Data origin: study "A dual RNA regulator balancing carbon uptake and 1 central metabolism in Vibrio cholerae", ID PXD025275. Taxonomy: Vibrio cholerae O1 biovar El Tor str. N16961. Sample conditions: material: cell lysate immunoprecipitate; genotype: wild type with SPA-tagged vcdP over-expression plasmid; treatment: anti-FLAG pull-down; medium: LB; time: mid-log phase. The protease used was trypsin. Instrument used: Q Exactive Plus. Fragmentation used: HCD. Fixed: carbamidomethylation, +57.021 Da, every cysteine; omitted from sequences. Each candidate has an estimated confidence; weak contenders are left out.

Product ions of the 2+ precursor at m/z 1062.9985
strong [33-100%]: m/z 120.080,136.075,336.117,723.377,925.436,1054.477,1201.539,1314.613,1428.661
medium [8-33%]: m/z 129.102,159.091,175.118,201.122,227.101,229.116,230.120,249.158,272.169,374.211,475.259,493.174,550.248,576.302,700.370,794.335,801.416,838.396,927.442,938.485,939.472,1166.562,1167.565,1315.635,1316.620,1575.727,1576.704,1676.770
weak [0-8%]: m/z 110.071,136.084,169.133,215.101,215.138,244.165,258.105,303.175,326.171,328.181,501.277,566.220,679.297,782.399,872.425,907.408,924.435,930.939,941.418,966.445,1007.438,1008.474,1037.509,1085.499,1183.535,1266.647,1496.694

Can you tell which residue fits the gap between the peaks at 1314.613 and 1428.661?
A residue mass of 114.043, that of asparagine (N), matches the observed gap of 114.048.

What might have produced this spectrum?
GDYITFNLFESDFTTAQR
Match confidence: confident

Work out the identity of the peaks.
y1 = 175.118; y2 = 303.175; y3 = 374.211; y4 = 475.259; y5 = 576.302; y6 = 723.377; y7 = 838.396; y8 = 925.436; y9 = 1054.477; y10 = 1201.539; y11 = 1314.613; y12 = 1428.661; y13 = 1575.727; y14 = 1676.770; b3 = 336.117; b5 = 550.248; b8 = 924.435; b6-H2O = 679.297; b7-NH3 = 794.335; b8-NH3 = 907.408; b10-NH3 = 1183.535; IT internal = 215.138; F immonium = 120.080; Y immonium = 136.075